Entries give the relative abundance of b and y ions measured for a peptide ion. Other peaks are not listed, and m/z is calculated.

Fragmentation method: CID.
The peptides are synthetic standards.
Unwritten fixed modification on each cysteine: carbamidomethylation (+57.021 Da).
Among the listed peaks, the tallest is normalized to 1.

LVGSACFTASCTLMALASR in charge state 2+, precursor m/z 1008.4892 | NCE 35
<pre>
mz=333.188, i=0.120, ion=y3
mz=428.250, i=0.050, ion=b5
mz=446.272, i=0.230, ion=y4
mz=517.309, i=0.220, ion=y5
mz=555.276, i=0.030, ion=y10^2
mz=588.281, i=0.030, ion=b6
mz=648.350, i=0.340, ion=y6
mz=714.852, i=0.010, ion=y13^2
mz=735.349, i=0.090, ion=b7
mz=761.434, i=0.130, ion=y7
mz=794.868, i=0.020, ion=y14^2
mz=830.386, i=0.130, ion=y15^2
mz=836.397, i=0.150, ion=b8
mz=862.482, i=0.310, ion=y8
mz=902.413, i=0.260, ion=y17^2
mz=907.434, i=0.290, ion=b9
mz=951.947, i=0.100, ion=y18^2
mz=994.466, i=0.050, ion=b10
mz=1022.512, i=0.310, ion=y9
mz=1109.544, i=1.000, ion=y10
mz=1154.497, i=0.010, ion=b11
mz=1180.581, i=0.590, ion=y11
mz=1255.545, i=0.030, ion=b12
mz=1281.629, i=0.650, ion=y12
mz=1368.629, i=0.050, ion=b13
mz=1428.697, i=0.500, ion=y13
mz=1499.669, i=0.070, ion=b14
mz=1570.706, i=0.130, ion=b15
mz=1588.728, i=0.310, ion=y14
mz=1659.765, i=0.040, ion=y15
mz=1683.790, i=0.180, ion=b16
mz=1754.827, i=0.100, ion=b17
mz=1803.819, i=0.030, ion=y17
mz=1841.859, i=0.010, ion=b18
</pre>

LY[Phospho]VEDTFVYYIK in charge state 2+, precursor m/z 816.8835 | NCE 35
<pre>
mz=260.197, i=0.050, ion=y2
mz=357.121, i=0.580, ion=b2
mz=416.734, i=0.010, ion=y6^2
mz=423.260, i=0.200, ion=y3
mz=456.189, i=0.310, ion=b3
mz=524.771, i=0.010, ion=y8^2
mz=585.232, i=0.230, ion=b4
mz=586.324, i=0.620, ion=y4
mz=589.292, i=0.050, ion=y9^2
mz=638.827, i=0.050, ion=y10^2
mz=685.392, i=0.310, ion=y5
mz=700.259, i=0.240, ion=b5
mz=760.341, i=0.080, ion=y11^2
mz=801.307, i=0.370, ion=b6
mz=832.460, i=0.370, ion=y6
mz=933.508, i=0.450, ion=y7
mz=948.375, i=0.110, ion=b7
mz=1047.443, i=0.280, ion=b8
mz=1048.535, i=0.660, ion=y8
mz=1177.578, i=0.680, ion=y9
mz=1210.507, i=0.190, ion=b9
mz=1276.646, i=1.000, ion=y10
mz=1373.570, i=0.090, ion=b10
mz=1486.654, i=0.090, ion=b11
mz=1519.676, i=0.050, ion=y11
</pre>

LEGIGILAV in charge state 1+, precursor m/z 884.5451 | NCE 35
<pre>
mz=300.155, i=0.020, ion=b3
mz=413.239, i=0.020, ion=b4
mz=415.292, i=0.010, ion=y4
mz=470.261, i=0.090, ion=b5
mz=472.313, i=0.050, ion=y5
mz=583.345, i=0.530, ion=b6
mz=585.397, i=0.040, ion=y6
mz=642.419, i=0.210, ion=y7
mz=696.429, i=0.600, ion=b7
mz=767.466, i=1.000, ion=b8
mz=771.461, i=0.030, ion=y8
</pre>

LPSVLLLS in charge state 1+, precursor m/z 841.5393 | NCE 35
<pre>
mz=397.245, i=0.014, ion=b4
mz=445.302, i=0.041, ion=y4
mz=510.329, i=0.122, ion=b5
mz=623.413, i=0.581, ion=b6
mz=728.455, i=0.027, ion=y7
mz=736.497, i=1.000, ion=b7
</pre>

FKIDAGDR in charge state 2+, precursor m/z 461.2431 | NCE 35
<pre>
mz=175.119, i=0.040, ion=y1
mz=276.171, i=0.340, ion=b2
mz=347.167, i=0.050, ion=y3
mz=387.709, i=0.200, ion=y7^2
mz=389.255, i=0.150, ion=b3
mz=418.204, i=0.210, ion=y4
mz=504.282, i=0.100, ion=b4
mz=533.231, i=0.350, ion=y5
mz=575.319, i=0.020, ion=b5
mz=646.315, i=1.000, ion=y6
mz=747.367, i=0.040, ion=b7
mz=774.410, i=0.010, ion=y7
</pre>

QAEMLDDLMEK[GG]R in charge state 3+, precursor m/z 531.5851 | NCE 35
<pre>
mz=175.119, i=0.070, ion=y1
mz=200.103, i=0.020, ion=b2
mz=209.132, i=0.070, ion=y2^2
mz=273.653, i=0.050, ion=y3^2
mz=329.146, i=0.020, ion=b3
mz=339.174, i=0.320, ion=y4^2
mz=395.716, i=0.230, ion=y5^2
mz=417.257, i=0.240, ion=y2
mz=453.229, i=0.220, ion=y6^2
mz=460.186, i=0.030, ion=b4
mz=510.743, i=0.740, ion=y7^2
mz=546.299, i=0.600, ion=y3
mz=567.285, i=1.000, ion=y8^2
mz=573.270, i=0.040, ion=b5
mz=632.805, i=0.530, ion=y9^2
mz=677.340, i=0.550, ion=y4
mz=688.297, i=0.150, ion=b6
mz=697.326, i=0.240, ion=y10^2
mz=709.818, i=0.020, ion=b11^2
mz=732.845, i=0.030, ion=y11^2
mz=790.424, i=0.050, ion=y5
mz=803.324, i=0.090, ion=b7
mz=905.451, i=0.020, ion=y6
mz=916.408, i=0.080, ion=b8
</pre>

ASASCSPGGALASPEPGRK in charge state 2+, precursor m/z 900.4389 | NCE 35
<pre>
mz=317.146, i=0.020, ion=b4
mz=360.235, i=0.010, ion=y3
mz=457.288, i=0.590, ion=y4
mz=477.176, i=0.010, ion=b5
mz=541.801, i=0.010, ion=y11^2
mz=564.208, i=0.030, ion=b6
mz=586.331, i=0.030, ion=y5
mz=618.838, i=0.110, ion=y13^2
mz=661.261, i=0.010, ion=b7
mz=662.354, i=0.050, ion=y14^2
mz=683.383, i=0.660, ion=y6
mz=718.282, i=0.020, ion=b8
mz=742.370, i=0.090, ion=y15^2
mz=770.416, i=0.700, ion=y7
mz=775.304, i=0.030, ion=b9
mz=785.886, i=0.260, ion=y16^2
mz=821.404, i=0.220, ion=y17^2
mz=827.386, i=0.090, ion=b18^2
mz=841.453, i=0.370, ion=y8
mz=846.341, i=0.260, ion=b10
mz=864.920, i=0.100, ion=y18^2
mz=954.537, i=0.280, ion=y9
mz=959.425, i=0.080, ion=b11
mz=1025.574, i=0.080, ion=y10
mz=1030.462, i=0.140, ion=b12
mz=1082.595, i=0.140, ion=y11
mz=1117.494, i=0.140, ion=b13
mz=1139.617, i=0.130, ion=y12
mz=1214.547, i=0.020, ion=b14
mz=1236.670, i=1.000, ion=y13
mz=1323.702, i=0.240, ion=y14
mz=1343.590, i=0.220, ion=b15
mz=1483.732, i=0.070, ion=y15
mz=1570.764, i=0.020, ion=y16
mz=1653.765, i=0.020, ion=b18
</pre>

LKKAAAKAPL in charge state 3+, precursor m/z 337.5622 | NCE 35
<pre>
mz=132.102, i=0.070, ion=y1
mz=221.163, i=0.030, ion=b4^2
mz=229.155, i=0.120, ion=y2
mz=242.186, i=0.090, ion=b2
mz=256.681, i=0.070, ion=b5^2
mz=285.684, i=0.030, ion=y6^2
mz=292.200, i=0.030, ion=b6^2
mz=300.192, i=0.100, ion=y3
mz=321.203, i=0.020, ion=y7^2
mz=356.247, i=0.060, ion=b7^2
mz=370.281, i=0.040, ion=b3
mz=385.250, i=0.230, ion=y8^2
mz=391.766, i=0.170, ion=b8^2
mz=428.287, i=0.060, ion=y4
mz=440.292, i=0.340, ion=b9^2
mz=441.318, i=0.250, ion=b4
mz=449.298, i=1.000, ion=y9^2
mz=499.324, i=0.140, ion=y5
mz=512.355, i=0.020, ion=b5
mz=570.361, i=0.040, ion=y6
mz=583.393, i=0.020, ion=b6
mz=641.398, i=0.040, ion=y7
</pre>

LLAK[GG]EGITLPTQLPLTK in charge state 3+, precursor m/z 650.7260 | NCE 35
<pre>
mz=227.175, i=0.080, ion=b2
mz=298.213, i=0.050, ion=b3
mz=420.253, i=0.020, ion=b7^2
mz=449.274, i=1.000, ion=y8^2
mz=458.297, i=0.260, ion=y4
mz=470.777, i=0.080, ion=b8^2
mz=505.816, i=0.170, ion=y9^2
mz=527.319, i=0.390, ion=b9^2
mz=540.350, i=0.050, ion=b4
mz=556.340, i=0.080, ion=y10^2
mz=571.381, i=0.090, ion=y5
mz=575.845, i=0.020, ion=b10^2
mz=612.882, i=0.050, ion=y11^2
mz=626.369, i=0.020, ion=b11^2
mz=641.392, i=0.040, ion=y12^2
mz=669.393, i=0.050, ion=b5
mz=690.398, i=0.060, ion=b12^2
mz=699.440, i=0.070, ion=y6
mz=705.914, i=0.030, ion=y13^2
mz=726.414, i=0.030, ion=b6
mz=746.940, i=0.230, ion=b13^2
mz=800.488, i=0.060, ion=y7
mz=826.983, i=0.030, ion=y14^2
mz=839.499, i=0.120, ion=b7
mz=862.501, i=0.420, ion=y15^2
mz=897.540, i=0.890, ion=y8
mz=902.533, i=0.040, ion=b16^2
mz=919.043, i=0.020, ion=y16^2
mz=940.546, i=0.160, ion=b8
mz=1010.624, i=0.030, ion=y9
mz=1053.630, i=0.340, ion=b9
</pre>

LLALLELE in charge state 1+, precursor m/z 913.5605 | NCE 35
<pre>
mz=298.213, i=0.020, ion=b3
mz=411.297, i=0.080, ion=b4
mz=503.271, i=0.040, ion=y4
mz=524.381, i=0.130, ion=b5
mz=616.355, i=0.070, ion=y5
mz=653.423, i=0.850, ion=b6
mz=687.392, i=0.060, ion=y6
mz=766.507, i=1.000, ion=b7
mz=800.476, i=0.020, ion=y7
</pre>

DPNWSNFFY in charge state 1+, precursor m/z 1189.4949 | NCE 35
<pre>
mz=513.209, i=0.070, ion=b4
mz=600.241, i=0.060, ion=b5
mz=677.293, i=0.010, ion=y5
mz=714.284, i=0.060, ion=b6
mz=861.353, i=0.570, ion=b7
mz=863.372, i=0.090, ion=y6
mz=977.415, i=0.060, ion=y7
mz=1008.421, i=1.000, ion=b8
mz=1074.468, i=0.020, ion=y8
</pre>

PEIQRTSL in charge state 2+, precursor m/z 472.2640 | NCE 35
<pre>
mz=219.134, i=0.050, ion=y2
mz=227.103, i=0.520, ion=b2
mz=312.677, i=0.050, ion=b5^2
mz=320.182, i=0.020, ion=y3
mz=340.187, i=0.150, ion=b3
mz=359.216, i=0.050, ion=y6^2
mz=363.201, i=0.100, ion=b6^2
mz=406.717, i=0.350, ion=b7^2
mz=423.738, i=0.020, ion=y7^2
mz=476.283, i=0.100, ion=y4
mz=604.341, i=0.450, ion=y5
mz=624.346, i=0.070, ion=b5
mz=717.425, i=1.000, ion=y6
mz=725.394, i=0.060, ion=b6
mz=812.426, i=0.050, ion=b7
mz=846.468, i=0.210, ion=y7
</pre>